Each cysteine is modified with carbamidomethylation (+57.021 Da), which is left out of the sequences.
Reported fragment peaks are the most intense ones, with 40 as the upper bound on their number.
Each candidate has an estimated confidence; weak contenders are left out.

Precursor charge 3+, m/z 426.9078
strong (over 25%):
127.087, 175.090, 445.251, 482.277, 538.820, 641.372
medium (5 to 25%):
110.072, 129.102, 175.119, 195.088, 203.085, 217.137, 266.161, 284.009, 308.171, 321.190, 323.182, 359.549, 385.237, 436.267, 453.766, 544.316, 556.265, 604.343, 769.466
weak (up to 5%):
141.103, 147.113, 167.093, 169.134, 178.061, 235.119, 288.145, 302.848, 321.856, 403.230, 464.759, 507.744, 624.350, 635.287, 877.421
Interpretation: AMLGHKPVGVNR
Confidence in the match: 0.99
Molecular formula: C55H95N19O14S; Calculated mass: 1277.7027 Da; Explained intensity: 78%; Backbone bonds with an ion: 9 of 11; Protein: MRG/MORF4L-binding protein (MRGBP, Q9NV56); Organism: Homo sapiens; Measured neutral mass: 1277.702 Da; Stretches of unproven order: G9-N11
Ions assigned: imm. H 110.072, internal-GH-CO 167.093, a2 175.090, y1 175.119, internal-GH 195.088, b2 203.085, internal-HK 266.161, internal-LGH 308.171, y6++ 321.190, y9+++ 321.856, internal-GHK 323.182, y10+++ 359.549, y7++ 385.237, y11+++ 403.230, internal-LGHK 436.267, y4 445.251, y8++ 453.766, y9++ 482.277, y10++ 538.820, y5 544.316, y11++ 604.343, y6-NH3 624.350, y6 641.372, y7 769.466

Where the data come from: The sample under study is from Homo sapiens. Tandem mass spectra were obtained by HCD.